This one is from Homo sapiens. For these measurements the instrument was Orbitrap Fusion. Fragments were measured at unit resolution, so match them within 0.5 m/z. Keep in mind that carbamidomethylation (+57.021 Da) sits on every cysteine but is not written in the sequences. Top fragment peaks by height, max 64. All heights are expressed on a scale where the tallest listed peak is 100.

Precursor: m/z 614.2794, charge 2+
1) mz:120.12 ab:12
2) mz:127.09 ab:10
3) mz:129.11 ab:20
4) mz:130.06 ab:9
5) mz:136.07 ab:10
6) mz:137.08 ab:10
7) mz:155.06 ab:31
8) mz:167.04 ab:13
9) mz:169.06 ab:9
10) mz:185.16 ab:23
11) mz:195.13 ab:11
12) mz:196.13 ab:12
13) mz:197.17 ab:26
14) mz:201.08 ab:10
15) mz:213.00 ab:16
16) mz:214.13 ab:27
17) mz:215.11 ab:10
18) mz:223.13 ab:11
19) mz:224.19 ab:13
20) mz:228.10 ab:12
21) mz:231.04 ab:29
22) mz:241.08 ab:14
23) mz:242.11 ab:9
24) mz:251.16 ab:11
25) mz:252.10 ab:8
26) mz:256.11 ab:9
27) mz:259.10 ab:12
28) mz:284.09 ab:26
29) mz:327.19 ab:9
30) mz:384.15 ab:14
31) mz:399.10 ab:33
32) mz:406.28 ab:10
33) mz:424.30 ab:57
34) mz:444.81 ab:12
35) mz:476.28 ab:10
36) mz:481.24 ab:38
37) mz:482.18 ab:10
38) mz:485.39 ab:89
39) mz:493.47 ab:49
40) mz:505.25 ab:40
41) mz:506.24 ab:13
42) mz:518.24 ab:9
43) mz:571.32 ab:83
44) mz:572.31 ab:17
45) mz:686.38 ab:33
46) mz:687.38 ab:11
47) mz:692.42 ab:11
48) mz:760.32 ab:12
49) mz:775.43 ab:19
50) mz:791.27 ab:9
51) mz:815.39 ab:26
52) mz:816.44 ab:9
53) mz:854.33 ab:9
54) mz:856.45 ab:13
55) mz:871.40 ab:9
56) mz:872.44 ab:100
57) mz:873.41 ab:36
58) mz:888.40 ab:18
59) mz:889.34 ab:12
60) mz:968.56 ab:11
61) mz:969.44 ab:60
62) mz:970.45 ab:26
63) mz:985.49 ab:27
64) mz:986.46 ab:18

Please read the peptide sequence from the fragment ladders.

Precursor m/z = 614.2794, charge = 2+, neutral mass = 1226.544 Da.

y ions read from the C-terminal end; the starting point is water plus a proton (19.018):
y 185.16: +166.14 = an unresolved gap
y 256.11: +70.95 = A
y 327.19: +71.08 = A
y 424.30: +97.11 = P
y 571.32: +147.02 = F
y 686.38: +115.06 = D
y 815.39: +129.01 = E
y 872.44: +57.05 = G
y 969.44: +97.00 = P
Between the last y ion and the whole peptide (MH+): 258.11 = maybe E + E

What the steps support is <258.11>PGEDFPAA<166.14>; they leave the rest open.

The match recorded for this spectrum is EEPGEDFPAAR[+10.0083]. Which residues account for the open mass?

- EE: calculated 258.085, observed 258.11
- R[+10.0083]: calculated 166.109, observed 166.14
Peptide mass: 1226.544 Da (calculated).

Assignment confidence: very strong
Identified fragments:
mz,ion
872.44,y8
485.39,y9(2+)
571.32,y5
969.44,y9
424.30,y4
873.41,y8 13C
686.38,y6
231.04,a2
970.45,y9 13C
815.39,y7
185.16,y1
572.31,y5 13C
241.08,b2-H2O
120.12,imm(F)
259.10,b2
687.38,y6 13C
406.28,y4-H2O
256.11,y2
816.44,y7 13C
327.19,y3